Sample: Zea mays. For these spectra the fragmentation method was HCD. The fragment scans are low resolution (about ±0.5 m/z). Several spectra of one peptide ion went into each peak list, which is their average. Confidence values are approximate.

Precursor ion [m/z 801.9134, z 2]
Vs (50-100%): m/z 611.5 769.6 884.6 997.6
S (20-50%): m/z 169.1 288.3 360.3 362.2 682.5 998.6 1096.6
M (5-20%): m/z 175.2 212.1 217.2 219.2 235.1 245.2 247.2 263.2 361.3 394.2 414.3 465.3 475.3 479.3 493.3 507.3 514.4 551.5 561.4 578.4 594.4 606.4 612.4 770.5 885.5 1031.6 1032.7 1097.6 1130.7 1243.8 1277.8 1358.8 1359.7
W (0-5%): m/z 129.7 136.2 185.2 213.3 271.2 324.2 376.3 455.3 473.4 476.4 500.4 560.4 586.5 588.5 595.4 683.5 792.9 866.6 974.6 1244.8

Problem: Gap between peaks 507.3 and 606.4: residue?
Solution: A gap of 99.1 fits valine (V), residue mass 99.1.

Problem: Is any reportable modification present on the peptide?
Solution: Negative.

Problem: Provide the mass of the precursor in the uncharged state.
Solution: The neutral mass is 1601.812 Da, from (m/z − 1.00728) × 2.

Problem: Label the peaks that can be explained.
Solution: y(1) = 175.2, a(2) = 217.2, b(2) = 245.2, y(2)-NH3 = 271.2, y(2) = 288.3, b(3) = 360.3, b(3) M+1 = 361.3, y(7)-H2O++ = 376.3, a(4) = 479.3, b(4) = 507.3, y(4) = 514.4, a(5) = 578.4, b(5)-H2O = 588.5, y(5)-NH3 = 594.4, y(5)-NH3 M+1 = 595.4, b(5) = 606.4, y(5) = 611.5, y(5) M+1 = 612.4, y(6) = 682.5, y(6) M+1 = 683.5, y(7) = 769.6, y(7) M+1 = 770.5, y(8)-H2O = 866.6, y(8) = 884.6, y(8) M+1 = 885.5, b(9)-H2O = 974.6, y(9) = 997.6, y(9) M+1 = 998.6, y(10) = 1096.6, y(10) M+1 = 1097.6, y(11) = 1243.8, y(11) M+1 = 1244.8, y(12) = 1358.8, y(12) M+1 = 1359.7

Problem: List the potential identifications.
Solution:
#1 LMDFVIDSAPPELR: firm

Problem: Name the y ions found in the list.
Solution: y1, y2, y4, y5, y6, y7, y8, y9, y10, y11 and y12.

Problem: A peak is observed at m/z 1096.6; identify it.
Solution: The m/z 1096.6 peak is y(10), meaning the last 10 residues (VIDSAPPELR), charge 1+.